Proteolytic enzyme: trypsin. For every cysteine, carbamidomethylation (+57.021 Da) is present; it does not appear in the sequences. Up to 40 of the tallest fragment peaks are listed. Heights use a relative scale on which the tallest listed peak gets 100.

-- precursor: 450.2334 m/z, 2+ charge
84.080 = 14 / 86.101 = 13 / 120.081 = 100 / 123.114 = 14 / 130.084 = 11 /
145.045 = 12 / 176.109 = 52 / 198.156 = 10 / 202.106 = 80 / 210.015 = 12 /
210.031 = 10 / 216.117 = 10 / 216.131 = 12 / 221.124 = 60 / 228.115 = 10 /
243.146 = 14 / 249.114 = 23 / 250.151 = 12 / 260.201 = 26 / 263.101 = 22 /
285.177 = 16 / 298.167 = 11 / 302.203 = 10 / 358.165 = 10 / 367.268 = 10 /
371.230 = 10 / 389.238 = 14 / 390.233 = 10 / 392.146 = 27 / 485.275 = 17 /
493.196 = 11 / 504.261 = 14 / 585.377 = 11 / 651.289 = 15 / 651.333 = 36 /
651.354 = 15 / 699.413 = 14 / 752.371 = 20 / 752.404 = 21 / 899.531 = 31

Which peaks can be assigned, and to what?
260.201 → y(2)
389.238 → y(3)
504.261 → y(4)
651.333 → y(5)
752.371 → y(6)
249.114 → b(2)
130.084 → y(1)-17
371.230 → y(3)-18
493.196 → b(4)-18
221.124 → a(2)
392.146 → internal-FDE
84.080 → imm. K-17
120.081 → imm. F

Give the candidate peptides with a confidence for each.
FTFDELK
Match probability: 99%
Other candidates: nothing close

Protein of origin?
Serotransferrin-A (tf-a, P20233), residues 123 to 129 (shared; other genes: 4).

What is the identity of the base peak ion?
You are looking at imm. F at m/z 120.081, which corresponds to the immonium ion of phenylalanine.

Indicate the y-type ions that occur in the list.
y2, y3, y4, y5 and y6.

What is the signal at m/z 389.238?
The ion at m/z 389.238 is y(3), corresponding to the last 3 residues (ELK), charge 1+.